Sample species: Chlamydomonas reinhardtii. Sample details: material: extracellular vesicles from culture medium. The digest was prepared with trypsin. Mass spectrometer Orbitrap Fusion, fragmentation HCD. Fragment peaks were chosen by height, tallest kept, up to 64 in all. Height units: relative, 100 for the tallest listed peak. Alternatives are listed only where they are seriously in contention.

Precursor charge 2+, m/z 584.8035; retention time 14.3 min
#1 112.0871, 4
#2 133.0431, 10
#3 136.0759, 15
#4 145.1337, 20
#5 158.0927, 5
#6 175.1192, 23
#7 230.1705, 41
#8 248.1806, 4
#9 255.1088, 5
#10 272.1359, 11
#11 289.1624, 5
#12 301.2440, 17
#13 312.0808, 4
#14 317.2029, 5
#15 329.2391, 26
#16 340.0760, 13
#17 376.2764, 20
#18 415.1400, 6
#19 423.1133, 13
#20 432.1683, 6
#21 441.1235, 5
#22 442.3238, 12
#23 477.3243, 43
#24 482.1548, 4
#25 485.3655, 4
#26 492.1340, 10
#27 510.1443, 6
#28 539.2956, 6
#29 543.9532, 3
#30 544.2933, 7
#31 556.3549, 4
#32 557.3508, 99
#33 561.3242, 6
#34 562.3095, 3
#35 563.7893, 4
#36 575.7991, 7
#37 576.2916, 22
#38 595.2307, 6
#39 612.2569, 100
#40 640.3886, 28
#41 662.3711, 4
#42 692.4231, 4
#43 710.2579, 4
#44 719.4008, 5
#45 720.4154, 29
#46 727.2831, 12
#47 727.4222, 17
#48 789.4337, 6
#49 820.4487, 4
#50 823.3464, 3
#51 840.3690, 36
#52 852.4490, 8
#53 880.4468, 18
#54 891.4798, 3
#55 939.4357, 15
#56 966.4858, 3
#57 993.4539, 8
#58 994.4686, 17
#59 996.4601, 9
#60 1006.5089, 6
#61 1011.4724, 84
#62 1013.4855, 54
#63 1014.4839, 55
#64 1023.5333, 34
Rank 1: (tmt)-VLDYC(cam)NR
Match confidence: firm, 99%
Mass error: +1.3 ppm
Backbone bonds with an ion: 6 of 6
Labelled peaks: 175.12 (y1); 289.16 (y2); 612.26 (y4); 727.28 (y5); 840.37 (y6); 329.24 (b1); 442.32 (b2); 557.35 (b3); 720.42 (b4); 880.45 (b5); 158.09 (y1-NH3); 272.14 (y2-NH3); 432.17 (y3-NH3); 595.23 (y4-NH3); 710.26 (y5-NH3); 823.35 (y6-NH3); 301.24 (a1); 692.42 (a4); 852.45 (a5); 575.80 (precursor-H2O(2+)); 576.29 (precursor-NH3(2+)); 112.09 (immonium R-NH3); 133.04 (immonium C(cam)); 136.08 (immonium Y); 230.17 (whole tag)